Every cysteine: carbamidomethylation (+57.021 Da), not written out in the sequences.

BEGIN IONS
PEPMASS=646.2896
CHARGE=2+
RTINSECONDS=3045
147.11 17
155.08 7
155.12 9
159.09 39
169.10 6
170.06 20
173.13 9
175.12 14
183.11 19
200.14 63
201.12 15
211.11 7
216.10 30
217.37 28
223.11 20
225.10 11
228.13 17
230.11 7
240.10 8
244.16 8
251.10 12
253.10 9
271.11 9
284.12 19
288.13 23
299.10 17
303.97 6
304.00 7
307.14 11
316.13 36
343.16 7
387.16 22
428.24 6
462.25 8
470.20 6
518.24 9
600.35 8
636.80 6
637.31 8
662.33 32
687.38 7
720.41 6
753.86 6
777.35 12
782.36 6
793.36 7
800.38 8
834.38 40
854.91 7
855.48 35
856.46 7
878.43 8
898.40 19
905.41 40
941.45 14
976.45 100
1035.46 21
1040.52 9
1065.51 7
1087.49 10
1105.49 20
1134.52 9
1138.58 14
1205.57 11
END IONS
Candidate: WEAAGDAETWR
Probability correct: 0.99
Next best: n/a
PTMs: none
Calculated monoisotopic mass: 1290.5629 Da
Matched intensity: 38%
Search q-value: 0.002
Observed mass: 1290.565 Da
Order not fixed by the main ion series: A7-E8, T9-W10
Peak identities: y1 at 175.12; y3 at 462.25; y5 at 662.33; y6 at 777.35; y7 at 834.38; y8 at 905.41; y9 at 976.45; y10 at 1105.49; b2 at 316.13; b3 at 387.16; y10-18 at 1087.49; a2 at 288.13; W immonium at 159.09

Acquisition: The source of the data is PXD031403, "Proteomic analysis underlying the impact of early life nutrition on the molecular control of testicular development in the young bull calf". Sampled organism(s): Bos taurus. Proteins were cut into peptides with trypsin. The instrument was Q Exactive, and the fragmentation method was HCD.